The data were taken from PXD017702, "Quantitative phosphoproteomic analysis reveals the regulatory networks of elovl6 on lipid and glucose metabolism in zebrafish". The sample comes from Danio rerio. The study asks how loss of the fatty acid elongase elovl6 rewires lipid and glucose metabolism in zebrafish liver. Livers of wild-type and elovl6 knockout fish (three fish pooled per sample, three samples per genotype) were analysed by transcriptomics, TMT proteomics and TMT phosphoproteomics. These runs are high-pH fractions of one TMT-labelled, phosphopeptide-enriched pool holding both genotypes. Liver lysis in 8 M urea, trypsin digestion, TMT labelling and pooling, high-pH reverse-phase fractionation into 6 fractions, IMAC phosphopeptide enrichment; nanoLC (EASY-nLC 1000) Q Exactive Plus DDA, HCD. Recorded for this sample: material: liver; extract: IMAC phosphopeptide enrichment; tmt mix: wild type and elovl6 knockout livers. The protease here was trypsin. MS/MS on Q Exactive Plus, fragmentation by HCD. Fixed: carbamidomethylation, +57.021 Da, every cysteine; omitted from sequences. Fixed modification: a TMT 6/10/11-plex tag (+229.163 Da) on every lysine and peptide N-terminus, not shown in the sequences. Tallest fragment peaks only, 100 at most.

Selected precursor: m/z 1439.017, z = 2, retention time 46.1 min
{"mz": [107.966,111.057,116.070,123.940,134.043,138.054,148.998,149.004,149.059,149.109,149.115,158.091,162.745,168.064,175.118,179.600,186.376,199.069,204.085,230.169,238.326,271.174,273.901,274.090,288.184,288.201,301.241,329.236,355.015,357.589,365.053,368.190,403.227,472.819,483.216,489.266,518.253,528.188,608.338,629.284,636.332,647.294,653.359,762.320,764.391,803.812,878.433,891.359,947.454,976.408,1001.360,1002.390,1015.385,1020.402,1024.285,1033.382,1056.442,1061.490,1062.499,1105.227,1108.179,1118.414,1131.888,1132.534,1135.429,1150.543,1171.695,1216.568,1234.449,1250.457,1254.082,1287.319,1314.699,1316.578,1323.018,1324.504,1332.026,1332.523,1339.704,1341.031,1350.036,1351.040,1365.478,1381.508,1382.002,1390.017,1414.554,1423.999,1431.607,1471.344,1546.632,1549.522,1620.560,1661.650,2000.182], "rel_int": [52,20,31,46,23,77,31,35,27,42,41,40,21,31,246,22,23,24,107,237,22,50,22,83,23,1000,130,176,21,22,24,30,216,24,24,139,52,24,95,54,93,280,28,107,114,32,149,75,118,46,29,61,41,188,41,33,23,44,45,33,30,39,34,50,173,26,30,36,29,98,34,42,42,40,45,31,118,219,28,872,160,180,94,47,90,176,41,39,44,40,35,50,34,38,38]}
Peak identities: y1+ (175.12), y2+ (288.20), y3+ (403.23), y4+ (518.25), y5+ (647.29), y6+ (762.32), y7+ (891.36), y8+ (1020.40), y9+ (1135.43), y10+ (1250.46), y11+ (1365.48), b1+ (329.24), b2+ (489.27), b3+ (636.33), b4+ (764.39), b5+ (878.43), y1-NH3+ (158.09), y2-NH3+ (271.17), y5-H2O+ (629.28), y8-H2O+ (1002.39), y13-H3PO4+ (1549.52), y14-H3PO4+ (1620.56), b6-H3PO4+ (947.45), b7-H3PO4+ (1061.49), b8-H3PO4+ (1132.53), b10-H3PO4+ (1414.55), a1+ (301.24), a3+ (608.34), precursor-H3PO4++ (1390.02), whole tag (230.17), b7-H3PO4+ iso1 (1062.50)
First choice: VCFQNS[Phospho]NAS[Phospho]DDDDEEDEDDLR (0.99)
Molecular formula: C104[13C]4H164N29[15N]O56P2S | Calculated mass: 2876.0208 Da | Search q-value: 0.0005 | Source protein: Eukaryotic elongation factor 2 kinase (eef2k, E7F318) | Residues: 29-49 | Measured neutral mass: 2876.019 Da | Order not fixed by the main ion series: S6-D10